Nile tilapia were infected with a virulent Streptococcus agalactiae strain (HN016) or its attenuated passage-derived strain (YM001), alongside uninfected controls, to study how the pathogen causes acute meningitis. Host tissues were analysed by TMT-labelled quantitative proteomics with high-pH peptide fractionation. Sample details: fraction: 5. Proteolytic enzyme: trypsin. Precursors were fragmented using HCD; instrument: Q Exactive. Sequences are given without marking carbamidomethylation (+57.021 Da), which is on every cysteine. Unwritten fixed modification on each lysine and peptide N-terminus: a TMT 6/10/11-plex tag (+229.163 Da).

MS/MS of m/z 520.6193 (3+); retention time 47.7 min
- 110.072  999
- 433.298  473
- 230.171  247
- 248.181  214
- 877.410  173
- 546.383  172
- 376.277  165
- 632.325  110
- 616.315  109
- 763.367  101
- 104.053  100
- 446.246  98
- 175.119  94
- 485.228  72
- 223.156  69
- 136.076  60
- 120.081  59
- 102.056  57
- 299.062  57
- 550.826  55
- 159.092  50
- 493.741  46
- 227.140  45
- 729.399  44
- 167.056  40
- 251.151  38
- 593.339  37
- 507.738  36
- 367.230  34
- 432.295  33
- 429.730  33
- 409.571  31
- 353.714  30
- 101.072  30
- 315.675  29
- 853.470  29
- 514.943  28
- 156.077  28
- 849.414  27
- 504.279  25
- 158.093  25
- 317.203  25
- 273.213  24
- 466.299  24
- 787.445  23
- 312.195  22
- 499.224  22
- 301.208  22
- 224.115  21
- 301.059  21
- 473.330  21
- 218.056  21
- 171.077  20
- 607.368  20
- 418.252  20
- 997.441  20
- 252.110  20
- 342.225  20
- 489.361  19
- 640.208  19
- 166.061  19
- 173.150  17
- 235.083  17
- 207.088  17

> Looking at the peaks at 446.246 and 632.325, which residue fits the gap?
The interval measures 186.079 and matches tryptophan (W), residue mass 186.079.

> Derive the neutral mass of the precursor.
With 1.00728 as the proton mass, (m/z − 1.00728) × 3 = 1558.836 Da.

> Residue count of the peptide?
Number of residues: 9.

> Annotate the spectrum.
376.277: y1 +K; 433.298: y2 +G; 546.383: y3 +I; 342.225: y4++ +H; 317.203: b1 +S; 446.246: b2 +E; 632.325: b3 +W; 763.367: b4 +M; 877.410: b5 +N; 507.738: b6++ +H; 997.441: b6-NH3; 499.224: b6-NH3++; 418.252: a2; 849.414: a5; 514.943: precursor-NH3+++; 223.156: int. HI-CO; 224.115: int. NH-CO; 251.151: int. HI; 252.110: int. NH; 102.056: imm E; 104.053: imm M; 110.072: imm H; 159.092: imm W; 230.171: cleaved tag

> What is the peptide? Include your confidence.
SEWMNHIGK
Match probability: 99%

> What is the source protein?
Pleckstrin homology domain-containing family F member 2 (PLEKHF2, I3KYR3), residues 120 to 128.

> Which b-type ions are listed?
b1, b2, b3, b4, b5 and b6.

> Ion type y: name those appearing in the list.
y1, y2, y3 and y4.

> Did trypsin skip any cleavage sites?
Missed sites: 0.